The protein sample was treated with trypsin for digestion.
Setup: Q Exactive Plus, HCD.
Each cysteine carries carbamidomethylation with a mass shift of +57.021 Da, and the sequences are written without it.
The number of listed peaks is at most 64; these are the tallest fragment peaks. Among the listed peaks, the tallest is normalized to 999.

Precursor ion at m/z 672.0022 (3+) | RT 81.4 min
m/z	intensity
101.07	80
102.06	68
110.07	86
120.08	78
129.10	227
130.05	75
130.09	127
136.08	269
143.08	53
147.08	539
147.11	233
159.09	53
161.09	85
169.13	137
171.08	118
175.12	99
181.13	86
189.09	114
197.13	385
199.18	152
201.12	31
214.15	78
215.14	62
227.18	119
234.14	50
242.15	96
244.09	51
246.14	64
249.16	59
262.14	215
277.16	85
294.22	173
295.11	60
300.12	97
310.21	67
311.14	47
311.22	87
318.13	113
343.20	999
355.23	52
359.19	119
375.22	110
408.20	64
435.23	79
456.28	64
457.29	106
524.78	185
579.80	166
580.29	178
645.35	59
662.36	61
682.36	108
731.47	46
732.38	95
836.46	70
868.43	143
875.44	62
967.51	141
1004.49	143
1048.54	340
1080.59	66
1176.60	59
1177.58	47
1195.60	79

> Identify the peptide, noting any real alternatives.
TSEMYLIQPDSSVKPYR
Reliability: very high, 99%
Close rivals: n/a

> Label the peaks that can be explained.
y9 at 1048.54, immonium Y at 136.08, y9 2+ at 524.78, y10-NH3 2+ at 580.29, y10-H2O 2+ at 579.80, b2-H2O at 171.08, b2 at 189.09, b3 at 318.13, y1 at 175.12, b3-H2O at 300.12, a2 at 161.09, immonium Q at 101.07, y3 at 435.23, y7 at 836.46, immonium E at 102.06, int. MYL at 408.20, y11 2+ at 645.35, y10 at 1176.60, int. LIQ at 355.23

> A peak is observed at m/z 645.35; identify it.
The peak at m/z 645.35 belongs to y11 2+, i.e. the last 11 residues (IQPDSSVKPYR), charge 2+.